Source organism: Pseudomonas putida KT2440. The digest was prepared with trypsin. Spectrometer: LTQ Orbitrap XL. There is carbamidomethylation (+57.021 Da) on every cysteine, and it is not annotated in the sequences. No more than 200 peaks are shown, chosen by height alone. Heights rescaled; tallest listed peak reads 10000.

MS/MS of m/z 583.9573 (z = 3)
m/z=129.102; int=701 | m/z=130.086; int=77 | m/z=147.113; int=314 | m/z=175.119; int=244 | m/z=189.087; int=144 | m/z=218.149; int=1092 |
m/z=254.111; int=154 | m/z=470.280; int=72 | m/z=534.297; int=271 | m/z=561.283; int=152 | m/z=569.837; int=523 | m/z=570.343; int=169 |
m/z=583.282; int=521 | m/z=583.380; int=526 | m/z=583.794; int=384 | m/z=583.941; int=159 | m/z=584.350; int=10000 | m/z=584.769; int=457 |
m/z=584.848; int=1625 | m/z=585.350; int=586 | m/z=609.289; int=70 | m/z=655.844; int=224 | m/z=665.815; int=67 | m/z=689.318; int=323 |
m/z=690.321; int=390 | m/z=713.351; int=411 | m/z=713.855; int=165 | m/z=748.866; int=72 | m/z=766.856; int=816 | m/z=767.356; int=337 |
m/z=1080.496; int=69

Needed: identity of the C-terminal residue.
K (lysine).

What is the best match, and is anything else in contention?
[Gln->pyro-Glu]-QAAADANRELGHLSDAK - secure

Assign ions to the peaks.
129.102 y1-H2O | 130.086 y1-NH3 | 147.113 y1 | 218.149 y2 | 254.111 b3 | 609.289 b12++ | 655.844 y12++ | 665.815 b13++ | 713.351 y13++ | 713.855 y13++ iso1 | 748.866 y14++ | 766.856 b15++ | 767.356 b15++ iso1 | 1080.496 b11

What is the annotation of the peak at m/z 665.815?
Peak at m/z 665.815, assigned b13++: the first 13 residues (QAAADANRELGHL), charge 2+.

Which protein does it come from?
Aspartate ammonia-lyase (aspA, Q88C45), residues 62 to 78.

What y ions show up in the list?
y1, y2, y12, y13 and y14.